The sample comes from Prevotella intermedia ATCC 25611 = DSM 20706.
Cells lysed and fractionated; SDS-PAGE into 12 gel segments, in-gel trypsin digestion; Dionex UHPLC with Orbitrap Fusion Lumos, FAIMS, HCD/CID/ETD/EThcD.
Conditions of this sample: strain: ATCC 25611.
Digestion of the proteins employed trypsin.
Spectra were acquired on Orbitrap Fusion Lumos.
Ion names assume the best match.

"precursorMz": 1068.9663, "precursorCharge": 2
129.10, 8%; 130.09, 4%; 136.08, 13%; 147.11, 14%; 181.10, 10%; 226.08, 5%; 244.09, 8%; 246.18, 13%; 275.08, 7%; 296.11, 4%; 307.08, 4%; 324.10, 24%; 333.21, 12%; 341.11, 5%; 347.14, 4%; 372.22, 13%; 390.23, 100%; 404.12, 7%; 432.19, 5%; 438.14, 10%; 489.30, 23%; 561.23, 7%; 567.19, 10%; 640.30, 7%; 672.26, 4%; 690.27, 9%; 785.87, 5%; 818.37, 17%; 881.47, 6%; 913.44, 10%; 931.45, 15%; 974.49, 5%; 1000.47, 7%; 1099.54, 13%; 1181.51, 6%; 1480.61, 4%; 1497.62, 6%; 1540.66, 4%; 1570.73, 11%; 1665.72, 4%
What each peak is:
y1 +K 147.11
y2 +V 246.18
y3 +S 333.21
y4 +G 390.23
y5 +V 489.30
y6 +C[+47.9847] 640.30
y8 +KL 881.47
y14 1570.73
y14++ 785.87
b2 +YC[+57.0215] 324.10
b3 +N 438.14
b4 +E 567.19
b12 1497.62
y1-H2O 129.10
y1-NH3 130.09
y4-H2O 372.22
b12-NH3 1480.61
a2 296.11
internal NE-H2O 226.08
internal NE 244.09
internal C[+57.0215]N 275.08
internal C[+57.0215]NE 404.12
internal PGYN 432.19
internal PGYNE 561.23
internal PGYNEE 690.27
imm. Y 136.08
Proposed sequence: YC[+57.0215]NEPGYNEEKLC[+47.9847]VGSVK (prob. 0.90)
Chemical formula: C89H137N23O34S2
Calculated mass: 2135.9140 Da
Mass error: +1.9 ppm
Share of listed intensity explained: 76%
Cleavages seen: 10 of 17
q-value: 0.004
Observed mass: 2135.918 Da
Order not shown by the fragments: Y1-C2, P5-E10, K11-L12